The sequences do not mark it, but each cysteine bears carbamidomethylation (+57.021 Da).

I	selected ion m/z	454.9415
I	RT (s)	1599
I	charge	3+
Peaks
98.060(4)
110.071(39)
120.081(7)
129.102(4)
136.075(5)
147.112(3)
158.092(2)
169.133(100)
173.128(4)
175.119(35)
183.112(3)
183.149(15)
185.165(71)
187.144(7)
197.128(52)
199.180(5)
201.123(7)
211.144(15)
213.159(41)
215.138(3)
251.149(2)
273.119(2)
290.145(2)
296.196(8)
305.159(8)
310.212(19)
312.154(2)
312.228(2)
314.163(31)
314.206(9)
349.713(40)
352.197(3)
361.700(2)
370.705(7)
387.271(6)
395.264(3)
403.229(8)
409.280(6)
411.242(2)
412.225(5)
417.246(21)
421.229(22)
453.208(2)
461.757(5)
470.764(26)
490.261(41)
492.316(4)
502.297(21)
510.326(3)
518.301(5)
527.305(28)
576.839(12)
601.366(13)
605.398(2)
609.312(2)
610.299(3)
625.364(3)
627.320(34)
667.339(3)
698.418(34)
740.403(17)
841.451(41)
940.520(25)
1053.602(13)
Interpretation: LPVIVTLHSLDR (99%)
Modified residues: none
Molecular formula: C62H107N17O17
Intensity explained: 72%
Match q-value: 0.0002
Residues the ladder does not order: none
Annotation: immonium H at 110.071; y1-NH3 at 158.092; internal-PV-CO at 169.133; internal-VT-CO at 173.128; y1 at 175.119; internal-VT-H2O at 183.112; a2 at 183.149; internal-TL-CO at 187.144; internal-PV at 197.128; internal-VT at 201.123; b2 at 211.144; internal-TL at 215.138; internal-LH at 251.149; y2-NH3 at 273.119; y2 at 290.145; internal-IVT-H2O at 296.196; y5-H2O++ at 305.159; b3 at 310.212; internal-VIV at 312.228; y5++ at 314.163; internal-IVT at 314.206; internal-TLH at 352.197; y6-H2O++ at 361.700; y6++ at 370.705; y3 at 403.229; y7-H2O++ at 412.225; y11+++ at 417.246; y7++ at 421.229; internal-HSLD at 453.208; y8-H2O++ at 461.757; y8++ at 470.764; y4 at 490.261; internal-PVIVT at 510.326; y9-H2O++ at 518.301; y9++ at 527.305; y10++ at 576.839; b6-H2O at 605.398; y5-H2O at 609.312; y5-NH3 at 610.299; y11++ at 625.364; y5 at 627.320; y6 at 740.403; y7 at 841.451; y8 at 940.520; y9 at 1053.602
Probably mixed in: VIPVDVLR (2+, m/z 455.79): b2 at 213.159; y3 at 387.271; b4 at 409.280; y4 at 502.297; y5 at 601.366; y6 at 698.418

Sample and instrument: Sample details: organism: SEM1b microbial consortium (Ruminiclostridium thermocellum, Coprothermobacter proteolyticus, Methanothermobacter thermautotrophicus and others); material: cells from culture; medium: spruce cellulose medium; time: 13 h. Digestion was done with trypsin. Acquisition details: instrument Q Exactive, fragmentation HCD.